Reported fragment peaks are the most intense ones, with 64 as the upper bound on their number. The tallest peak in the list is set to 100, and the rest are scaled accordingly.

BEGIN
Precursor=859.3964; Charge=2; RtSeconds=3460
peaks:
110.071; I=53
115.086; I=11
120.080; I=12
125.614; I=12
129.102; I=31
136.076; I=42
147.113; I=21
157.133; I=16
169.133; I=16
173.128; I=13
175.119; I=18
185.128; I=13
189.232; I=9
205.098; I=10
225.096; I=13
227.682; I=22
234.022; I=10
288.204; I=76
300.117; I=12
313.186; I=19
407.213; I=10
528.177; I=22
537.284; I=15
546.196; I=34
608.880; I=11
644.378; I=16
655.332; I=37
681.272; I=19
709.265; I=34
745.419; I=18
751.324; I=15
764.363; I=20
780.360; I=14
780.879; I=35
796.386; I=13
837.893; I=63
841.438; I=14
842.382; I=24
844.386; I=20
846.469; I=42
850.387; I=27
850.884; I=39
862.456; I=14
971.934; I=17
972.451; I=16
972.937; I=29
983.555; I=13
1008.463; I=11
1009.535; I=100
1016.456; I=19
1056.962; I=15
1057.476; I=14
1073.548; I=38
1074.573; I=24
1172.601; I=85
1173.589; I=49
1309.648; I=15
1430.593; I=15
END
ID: (+43.01)-DYSHYYTTIQDLR - 0.50 / another sequence or form - 0.50
Ions assigned: y1 at 175.12, y2 at 288.20, y5 at 644.38, y6 at 745.42, y7 at 846.47, y8 at 1009.54, y9 at 1172.60, y10 at 1309.65, y10++ at 655.33, b4 at 546.20, b5 at 709.27, b11 at 1430.59, b4-H2O at 528.18, parent-H2O++ at 850.39, parent-NH3++ at 850.88, H immonium at 110.07, Y immonium at 136.08

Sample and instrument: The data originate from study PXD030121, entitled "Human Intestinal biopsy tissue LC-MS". The sample was obtained from Homo sapiens. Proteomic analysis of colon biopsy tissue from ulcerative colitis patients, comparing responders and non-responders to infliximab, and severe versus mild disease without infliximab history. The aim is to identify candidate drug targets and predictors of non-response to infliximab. Sample details: material: colon biopsy tissue; clinical group: severe ulcerative colitis; treatment: none (no infliximab history). Protein cleavage by trypsin. Acquisition: HCD on Orbitrap Exploris 480.